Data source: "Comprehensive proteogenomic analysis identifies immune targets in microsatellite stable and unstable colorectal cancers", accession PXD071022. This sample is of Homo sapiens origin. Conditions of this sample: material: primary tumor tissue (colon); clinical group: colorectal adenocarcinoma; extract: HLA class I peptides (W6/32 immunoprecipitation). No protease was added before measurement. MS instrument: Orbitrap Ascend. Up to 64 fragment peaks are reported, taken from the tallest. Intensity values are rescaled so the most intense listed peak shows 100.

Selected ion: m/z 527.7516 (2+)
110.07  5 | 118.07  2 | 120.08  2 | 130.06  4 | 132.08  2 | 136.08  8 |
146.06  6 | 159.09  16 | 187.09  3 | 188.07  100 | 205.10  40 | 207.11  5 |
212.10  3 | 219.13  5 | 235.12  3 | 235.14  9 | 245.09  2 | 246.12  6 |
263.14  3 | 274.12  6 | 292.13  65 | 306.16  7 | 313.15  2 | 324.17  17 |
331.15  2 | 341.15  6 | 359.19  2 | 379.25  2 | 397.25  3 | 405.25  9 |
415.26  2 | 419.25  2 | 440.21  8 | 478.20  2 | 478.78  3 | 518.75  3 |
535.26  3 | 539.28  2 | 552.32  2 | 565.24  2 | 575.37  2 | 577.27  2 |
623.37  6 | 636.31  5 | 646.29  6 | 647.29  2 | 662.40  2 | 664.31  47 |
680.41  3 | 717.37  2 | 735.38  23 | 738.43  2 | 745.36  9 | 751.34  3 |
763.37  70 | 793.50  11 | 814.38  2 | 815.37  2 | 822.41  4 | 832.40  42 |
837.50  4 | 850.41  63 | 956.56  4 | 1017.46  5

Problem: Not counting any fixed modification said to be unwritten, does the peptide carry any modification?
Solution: No modifications to list.

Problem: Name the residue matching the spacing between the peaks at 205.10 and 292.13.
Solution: The separation is 87.03, consistent with serine (S) at residue mass 87.03.

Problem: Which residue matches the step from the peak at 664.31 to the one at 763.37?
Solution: The observed gap, 99.06, agrees with the residue mass of valine (V), 99.07.

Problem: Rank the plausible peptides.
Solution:
- VSHPNEVSW, near certain

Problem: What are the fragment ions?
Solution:
110.07: immonium H
159.09: immonium W
187.09: y(1)-18
205.10: y(1)
212.10: PN internal
235.12: HP internal
274.12: y(2)-18
292.13: y(2)
306.16: b(3)-18
324.17: b(3)
341.15: PNE internal
440.21: PNEV internal
478.20: HPNE internal
518.75: prec-18(2+)
535.26: b(5)
636.31: a(6)
646.29: b(6)-18
664.31: b(6)
735.38: a(7)
745.36: b(7)-18
763.37: b(7)
822.41: a(8)
832.40: b(8)-18
850.41: b(8)
Likely also present: VYIKHPVSL [z=2] - y(2) 219.13, b(2) 263.14, y(4) 415.26, y(5) 552.32, y(6) 680.41, b(6) 738.43, y(7) 793.50, b(7) 837.50, y(8) 956.56